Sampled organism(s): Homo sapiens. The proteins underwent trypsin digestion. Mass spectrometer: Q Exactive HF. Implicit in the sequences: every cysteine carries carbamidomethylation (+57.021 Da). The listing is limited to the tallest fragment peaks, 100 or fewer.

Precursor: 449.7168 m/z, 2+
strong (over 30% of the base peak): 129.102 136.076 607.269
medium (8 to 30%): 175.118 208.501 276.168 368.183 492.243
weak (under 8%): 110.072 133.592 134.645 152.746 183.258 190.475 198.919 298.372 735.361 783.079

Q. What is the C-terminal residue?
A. The residue is arginine (R).

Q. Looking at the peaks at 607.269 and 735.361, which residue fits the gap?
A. Here the gap is 128.092, a match for lysine (K) with its residue mass of 128.095.

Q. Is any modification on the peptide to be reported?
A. No modification to report.

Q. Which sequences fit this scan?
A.
1) YKDSETR [99%]

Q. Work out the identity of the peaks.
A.
607.269 y(5)
136.076 imm Y
492.243 y(4)
368.183 y(6)(2+)
175.118 y(1)
276.168 y(2)
735.361 y(6)

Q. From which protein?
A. Protein disulfide isomerase CRELD1 (CRELD1, Q96HD1), residues 83 to 89.

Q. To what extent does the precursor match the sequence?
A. Taking 449.7169 as the calculated m/z, the error equals -0.2 ppm.

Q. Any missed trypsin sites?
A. The count is 1, after K2.

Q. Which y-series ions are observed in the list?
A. y1, y2, y4, y5 and y6.